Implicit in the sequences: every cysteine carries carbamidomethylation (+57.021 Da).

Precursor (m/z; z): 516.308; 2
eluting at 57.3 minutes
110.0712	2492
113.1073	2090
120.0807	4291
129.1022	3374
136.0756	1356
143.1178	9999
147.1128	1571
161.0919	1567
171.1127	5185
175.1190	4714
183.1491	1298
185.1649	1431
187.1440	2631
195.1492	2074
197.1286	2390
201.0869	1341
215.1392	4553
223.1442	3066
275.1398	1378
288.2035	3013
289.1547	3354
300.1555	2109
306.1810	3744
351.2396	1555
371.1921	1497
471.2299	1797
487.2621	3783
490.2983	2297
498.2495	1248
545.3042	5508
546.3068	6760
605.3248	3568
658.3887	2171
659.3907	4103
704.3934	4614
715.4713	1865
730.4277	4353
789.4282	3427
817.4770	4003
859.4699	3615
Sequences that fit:
* LTIVDTTLR (confidence 99%)
Intensity explained: 25%
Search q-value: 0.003
Residues whose order the peaks leave open: L1-T2
Identified fragments: {"y1": 175.1190, "y2": 288.2035, "y4": 490.2983, "y5": 605.3248, "y6": 704.3934, "y7": 817.4770, "b2": 215.1392, "b2-H2O": 197.1286, "a2": 187.1440}

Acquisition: Enzymatic digestion was performed using trypsin. Recorded with HCD fragmentation (instrument: Orbitrap Exploris 480).